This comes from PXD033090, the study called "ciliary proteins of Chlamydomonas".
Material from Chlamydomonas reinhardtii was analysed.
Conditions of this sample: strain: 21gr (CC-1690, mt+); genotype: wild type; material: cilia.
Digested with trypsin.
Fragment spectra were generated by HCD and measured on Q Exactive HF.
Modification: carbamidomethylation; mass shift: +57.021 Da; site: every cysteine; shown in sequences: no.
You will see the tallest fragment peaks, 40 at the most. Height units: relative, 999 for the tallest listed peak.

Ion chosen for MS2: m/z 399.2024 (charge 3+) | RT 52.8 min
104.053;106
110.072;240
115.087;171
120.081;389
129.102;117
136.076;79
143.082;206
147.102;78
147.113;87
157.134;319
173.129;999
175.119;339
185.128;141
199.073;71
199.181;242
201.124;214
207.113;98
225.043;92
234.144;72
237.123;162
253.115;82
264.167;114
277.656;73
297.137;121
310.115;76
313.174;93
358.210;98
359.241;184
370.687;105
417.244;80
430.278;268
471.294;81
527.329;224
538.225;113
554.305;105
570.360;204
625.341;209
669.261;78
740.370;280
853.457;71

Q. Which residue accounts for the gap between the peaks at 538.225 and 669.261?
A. Difference 131.036, in line with methionine (M) (residue mass 131.040).

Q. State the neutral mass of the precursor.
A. With 1.00728 as the proton mass, (m/z − 1.00728) × 3 = 1194.585 Da.

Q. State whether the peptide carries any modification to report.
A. Modifications to report: none.

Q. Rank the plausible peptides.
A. DLHDGMPAALR [very strong, 99%]

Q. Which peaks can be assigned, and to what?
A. imm(M) 104.053; imm(H) 110.072; y1 175.119; a2 201.124; y5^2+ 264.167; int HDG 310.115; y3 359.241; y4 430.278; y5 527.329; b5 538.225; b6 669.261
Apparently also in the isolation window: SLAAIDAHLER/3 at m/z 399.22, with y3 417.244; y4 554.305; y5 625.341; y6 740.370; y7 853.457